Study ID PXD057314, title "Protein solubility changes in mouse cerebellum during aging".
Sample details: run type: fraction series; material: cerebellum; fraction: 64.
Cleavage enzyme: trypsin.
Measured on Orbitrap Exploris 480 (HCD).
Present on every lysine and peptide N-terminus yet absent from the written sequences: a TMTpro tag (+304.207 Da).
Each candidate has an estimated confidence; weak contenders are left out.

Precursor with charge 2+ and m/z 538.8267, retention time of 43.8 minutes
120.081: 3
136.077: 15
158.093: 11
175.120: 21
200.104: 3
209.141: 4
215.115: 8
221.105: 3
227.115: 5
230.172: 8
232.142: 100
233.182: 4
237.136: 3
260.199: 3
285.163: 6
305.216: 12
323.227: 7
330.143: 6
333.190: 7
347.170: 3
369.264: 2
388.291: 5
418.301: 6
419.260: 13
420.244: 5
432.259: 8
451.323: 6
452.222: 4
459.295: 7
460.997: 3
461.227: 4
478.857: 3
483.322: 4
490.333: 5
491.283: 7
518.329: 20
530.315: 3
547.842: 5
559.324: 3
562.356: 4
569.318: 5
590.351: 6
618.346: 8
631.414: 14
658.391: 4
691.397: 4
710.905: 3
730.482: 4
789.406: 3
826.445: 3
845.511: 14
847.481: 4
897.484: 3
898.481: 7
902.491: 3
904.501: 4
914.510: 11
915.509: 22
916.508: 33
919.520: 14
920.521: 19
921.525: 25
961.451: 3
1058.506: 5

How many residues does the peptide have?
Length: 7 residues.

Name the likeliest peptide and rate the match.
NVLVDGR
Confidence in the match: 99%

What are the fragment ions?
y2 232.142
y1 175.120
b2 518.329
b3 631.414
b5 845.511
b1 419.260
whole tag 305.216
y1-17 158.093
y2-17 215.115
y3-17 330.143
a2 490.333
y6 658.391
b4 730.482
y5 559.324
y3 347.170
prec-17^2+ 530.315

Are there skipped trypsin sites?
Count: 0.

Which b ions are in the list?
b1, b2, b3, b4 and b5.

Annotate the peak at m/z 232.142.
The peak at m/z 232.142 belongs to y2, i.e. the last 2 residues (GR), charge 1+.

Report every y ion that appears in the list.
y1, y2, y3, y5 and y6.